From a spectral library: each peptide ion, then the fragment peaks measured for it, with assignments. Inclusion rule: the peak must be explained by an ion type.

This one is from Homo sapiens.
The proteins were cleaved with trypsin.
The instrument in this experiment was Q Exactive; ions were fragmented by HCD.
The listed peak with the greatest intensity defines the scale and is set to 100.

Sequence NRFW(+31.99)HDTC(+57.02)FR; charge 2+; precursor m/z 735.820
110.07:17.4 <imm H>, 120.08:15.0 <imm F>, 175.12:32.8 <y1>, 254.12:22.6 <b2-17>, 271.15:7.7 <b2>
305.16:6.7 <y2-17>, 418.22:5.9 <b3>, 583.26:100.0 <y4>, 698.29:18.5 <y5>, 726.81:17.6 <precursor-18^2>
727.31:96.1 <precursor-17^2>, 835.35:15.1 <y6>, 888.37:84.9 <b6>, 1036.39:45.3 <y7-17>, 1053.41:7.2 <y7>
1200.48:25.5 <y8>
How sure: highly likely, 90%